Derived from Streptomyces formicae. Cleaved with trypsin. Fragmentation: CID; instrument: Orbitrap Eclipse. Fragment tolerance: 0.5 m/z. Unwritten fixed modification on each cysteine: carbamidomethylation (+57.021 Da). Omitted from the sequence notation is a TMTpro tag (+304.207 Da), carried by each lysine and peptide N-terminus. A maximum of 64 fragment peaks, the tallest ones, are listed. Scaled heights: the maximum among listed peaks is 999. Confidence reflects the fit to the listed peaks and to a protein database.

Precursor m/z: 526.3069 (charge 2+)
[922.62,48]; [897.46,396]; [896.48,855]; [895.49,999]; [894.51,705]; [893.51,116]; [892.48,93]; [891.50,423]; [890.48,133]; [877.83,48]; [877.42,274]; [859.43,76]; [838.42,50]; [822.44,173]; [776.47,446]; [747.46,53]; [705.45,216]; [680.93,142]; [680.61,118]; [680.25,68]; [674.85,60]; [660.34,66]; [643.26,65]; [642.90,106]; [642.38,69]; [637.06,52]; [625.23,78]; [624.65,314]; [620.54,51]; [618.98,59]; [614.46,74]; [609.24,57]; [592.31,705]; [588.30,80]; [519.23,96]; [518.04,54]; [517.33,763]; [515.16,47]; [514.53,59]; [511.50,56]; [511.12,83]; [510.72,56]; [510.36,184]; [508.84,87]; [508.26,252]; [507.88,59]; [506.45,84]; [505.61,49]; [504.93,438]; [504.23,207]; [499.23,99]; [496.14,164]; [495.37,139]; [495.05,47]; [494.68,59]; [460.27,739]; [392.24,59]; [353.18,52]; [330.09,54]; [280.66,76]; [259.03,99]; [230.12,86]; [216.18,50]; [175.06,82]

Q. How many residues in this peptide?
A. 7 residues long.

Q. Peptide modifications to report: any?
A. No, there is none to report.

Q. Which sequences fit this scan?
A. SAELATR
Chance of being right: 95%

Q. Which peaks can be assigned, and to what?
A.
ion	m/z
precursor-H2O++	517.33
y4	460.27
b3	592.31
b5	776.47
b6	877.42
b4	705.45
y1	175.06
b6-H2O	859.43
y6-H2O	642.38
y6	660.34
b1	392.24
y3-NH3	330.09

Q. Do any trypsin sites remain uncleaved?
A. Missed sites: 0.

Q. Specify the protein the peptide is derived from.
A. Mlc, transcriptional repressor of MalT (The transcriptional activator of maltose regulon) and manXYZ operon (KY5_6925, A0A291QKF6), residues 279 to 285.

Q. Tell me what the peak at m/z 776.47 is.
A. m/z 776.47 represents b5, namely the first 5 residues (SAELA), charge 1+.